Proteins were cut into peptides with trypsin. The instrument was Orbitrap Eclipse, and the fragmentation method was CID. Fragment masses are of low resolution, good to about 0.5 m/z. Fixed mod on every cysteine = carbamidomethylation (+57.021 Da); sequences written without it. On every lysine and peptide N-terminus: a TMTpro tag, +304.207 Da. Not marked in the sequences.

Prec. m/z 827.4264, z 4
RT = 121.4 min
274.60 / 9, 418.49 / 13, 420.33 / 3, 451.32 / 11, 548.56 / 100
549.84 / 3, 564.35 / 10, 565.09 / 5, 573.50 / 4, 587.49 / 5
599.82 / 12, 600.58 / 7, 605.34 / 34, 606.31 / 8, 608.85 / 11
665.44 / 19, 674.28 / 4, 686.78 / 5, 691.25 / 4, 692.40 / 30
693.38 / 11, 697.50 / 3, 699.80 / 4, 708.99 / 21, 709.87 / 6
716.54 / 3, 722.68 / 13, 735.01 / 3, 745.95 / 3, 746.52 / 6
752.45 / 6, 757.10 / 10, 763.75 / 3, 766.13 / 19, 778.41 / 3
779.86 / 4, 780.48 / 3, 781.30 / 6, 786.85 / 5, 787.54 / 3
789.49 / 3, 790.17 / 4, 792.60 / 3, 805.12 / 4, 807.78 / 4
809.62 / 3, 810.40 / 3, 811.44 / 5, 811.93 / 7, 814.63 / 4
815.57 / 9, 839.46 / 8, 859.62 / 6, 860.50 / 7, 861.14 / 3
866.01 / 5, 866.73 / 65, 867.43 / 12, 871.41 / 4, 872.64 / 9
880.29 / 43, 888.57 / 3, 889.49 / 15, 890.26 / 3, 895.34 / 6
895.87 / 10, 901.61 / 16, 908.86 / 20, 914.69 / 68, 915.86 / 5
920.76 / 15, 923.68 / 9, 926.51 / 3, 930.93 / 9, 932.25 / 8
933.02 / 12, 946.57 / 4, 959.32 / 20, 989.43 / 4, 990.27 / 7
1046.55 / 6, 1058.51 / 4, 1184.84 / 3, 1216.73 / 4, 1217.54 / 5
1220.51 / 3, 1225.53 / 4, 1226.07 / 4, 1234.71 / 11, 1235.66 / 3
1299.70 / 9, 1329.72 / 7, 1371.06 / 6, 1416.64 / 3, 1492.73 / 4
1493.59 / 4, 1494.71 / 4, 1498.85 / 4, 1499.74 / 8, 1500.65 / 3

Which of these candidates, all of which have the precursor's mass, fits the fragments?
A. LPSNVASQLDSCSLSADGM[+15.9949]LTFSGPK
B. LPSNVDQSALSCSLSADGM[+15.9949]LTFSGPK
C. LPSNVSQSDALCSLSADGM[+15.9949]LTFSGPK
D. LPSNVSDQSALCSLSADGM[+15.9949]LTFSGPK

Choice B, LPSNVDQSALSCSLSADGM[+15.9949]LTFSGPK. Count the b and y ions that match: 19 for A, 21 for B, 16 for C and 16 for D.

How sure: near certain, 99%
Labelled peaks: [(274.60, "y_2²⁺"), (418.49, "b_1"), (451.32, "y_1"), (548.56, "y_2"), (605.34, "y_3"), (606.31, "y_3 13C"), (608.85, "b_9²⁺"), (665.44, "b_10²⁺"), (692.40, "y_4"), (693.38, "y_4 13C"), (708.99, "b_11²⁺"), (716.54, "b_4"), (722.68, "y_11²⁺"), (766.13, "y_12²⁺"), (815.57, "b_5"), (839.46, "y_5"), (866.01, "y_14²⁺"), (880.29, "b_14-H2O²⁺"), (923.68, "b_15-H2O²⁺ or y_6-NH3"), (959.32, "b_16-H2O²⁺"), (989.43, "y_16²⁺"), (1058.51, "b_7"), (1216.73, "b_9"), (1234.71, "b_21²⁺"), (1329.72, "b_10"), (1416.64, "b_11")]